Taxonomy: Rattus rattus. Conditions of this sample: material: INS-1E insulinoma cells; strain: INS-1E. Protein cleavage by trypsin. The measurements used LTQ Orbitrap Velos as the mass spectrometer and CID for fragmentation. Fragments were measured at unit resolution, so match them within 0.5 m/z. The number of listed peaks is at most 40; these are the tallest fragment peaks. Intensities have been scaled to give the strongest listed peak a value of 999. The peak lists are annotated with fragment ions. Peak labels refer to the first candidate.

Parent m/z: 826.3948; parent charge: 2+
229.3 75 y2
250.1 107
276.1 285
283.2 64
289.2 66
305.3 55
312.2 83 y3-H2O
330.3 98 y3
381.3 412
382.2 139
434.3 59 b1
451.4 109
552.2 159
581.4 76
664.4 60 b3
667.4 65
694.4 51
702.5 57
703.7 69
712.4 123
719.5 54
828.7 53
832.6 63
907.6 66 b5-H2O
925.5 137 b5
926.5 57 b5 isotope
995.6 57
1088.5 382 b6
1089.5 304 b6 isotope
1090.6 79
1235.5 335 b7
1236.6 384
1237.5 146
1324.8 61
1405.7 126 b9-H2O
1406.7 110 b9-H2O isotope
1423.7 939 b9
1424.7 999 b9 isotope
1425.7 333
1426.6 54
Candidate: (itraq8)-ETEC(cam)TYFSTPL (99%)
Chemical formula: C66[13C]7H110N15[15N]O25S
Calculated monoisotopic mass: 1650.7754 Da
Mass error: -0.2 ppm
Intensity explained: 55%
Cleavages seen: 7 of 10
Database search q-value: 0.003
Precursor neutral mass: 1650.775 Da
Order taken from the database: T2-E3, C4-T5, P10-L11